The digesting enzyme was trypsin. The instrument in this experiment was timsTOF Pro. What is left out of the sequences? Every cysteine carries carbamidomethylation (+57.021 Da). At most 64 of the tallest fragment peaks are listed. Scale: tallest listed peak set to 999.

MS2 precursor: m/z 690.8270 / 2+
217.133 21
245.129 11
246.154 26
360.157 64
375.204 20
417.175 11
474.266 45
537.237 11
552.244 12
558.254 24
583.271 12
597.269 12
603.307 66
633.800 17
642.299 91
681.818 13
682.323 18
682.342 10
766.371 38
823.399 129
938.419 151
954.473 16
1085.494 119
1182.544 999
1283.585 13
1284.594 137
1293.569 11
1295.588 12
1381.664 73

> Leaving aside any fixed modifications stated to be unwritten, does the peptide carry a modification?
Nope.

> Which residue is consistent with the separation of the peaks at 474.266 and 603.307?
The gap amounts to 129.041; the matching residue is glutamate (E) at residue mass 129.043.

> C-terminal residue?
The residue is arginine (R).

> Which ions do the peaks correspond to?
ion	m/z
internal PF-CO	217.133
internal PF	245.129
y2	246.154
internal PFD	360.157
internal PFDG	417.175
y4	474.266
b5	558.254
b6-H2O	597.269
y5	603.307
y11++	642.299
prec-H2O++	681.818
prec-H2O++ iso1	682.323
y6	766.371
y7	823.399
y8	938.419
y9	1085.494
y10	1182.544
y11	1283.585

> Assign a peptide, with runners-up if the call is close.
PTPFDGYEVEAR
Reliability: secure, 99%

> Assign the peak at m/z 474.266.
The peak at m/z 474.266 is the ion y4, which here means the last 4 residues (VEAR), charge 1+.

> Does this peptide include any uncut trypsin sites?
No missed sites.

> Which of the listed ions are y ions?
y2, y4, y5, y6, y7, y8, y9, y10 and y11.